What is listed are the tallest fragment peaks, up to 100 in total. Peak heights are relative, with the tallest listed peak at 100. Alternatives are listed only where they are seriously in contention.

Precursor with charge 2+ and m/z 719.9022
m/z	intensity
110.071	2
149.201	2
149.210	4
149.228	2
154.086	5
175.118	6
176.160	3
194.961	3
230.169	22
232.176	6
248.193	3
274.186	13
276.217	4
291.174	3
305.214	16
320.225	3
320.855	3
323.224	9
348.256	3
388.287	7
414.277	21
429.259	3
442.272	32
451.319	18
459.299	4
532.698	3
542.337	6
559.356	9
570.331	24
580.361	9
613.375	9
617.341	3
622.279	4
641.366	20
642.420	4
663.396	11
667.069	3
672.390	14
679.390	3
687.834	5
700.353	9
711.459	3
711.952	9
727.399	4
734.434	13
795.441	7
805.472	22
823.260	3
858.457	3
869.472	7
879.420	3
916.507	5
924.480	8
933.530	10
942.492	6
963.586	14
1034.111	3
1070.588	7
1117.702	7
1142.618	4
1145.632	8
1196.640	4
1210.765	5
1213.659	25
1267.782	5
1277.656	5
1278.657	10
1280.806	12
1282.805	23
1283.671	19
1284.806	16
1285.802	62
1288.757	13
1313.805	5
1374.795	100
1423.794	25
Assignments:
451.319: y1
580.361: y2
727.399: y3
869.472: y5
442.272: b1
570.331: b2
641.366: b3
663.396: y3-CH4SO
734.434: y4-CH4SO
805.472: y5-CH4SO
933.530: y6-CH4SO
795.441: b5-CH4SO
924.480: b6-CH4SO
414.277: a1
542.337: a2
613.375: a3
110.071: imm. H
305.214: whole tag
Likeliest peptide: [+304.2071]-HQAAM[+15.9949]EK[+304.2071] [secure]
PTMs: a TMTpro tag on the N-terminus, oxidation on M5 and a TMTpro tag on K7; Calculated mass: 1437.7895 Da; Mass error: +0.2 ppm; Matched intensity: 30%; Protein's organism: Mus musculus

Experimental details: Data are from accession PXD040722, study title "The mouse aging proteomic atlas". The material is from Mus musculus. Recorded for this sample: strain: C57BL/6J; genotype: wild type; mixed in run: ages 6, 15, 24 and 30 months. Digest: trypsin. The mass spectrometer used for acquisition was Orbitrap Fusion Lumos.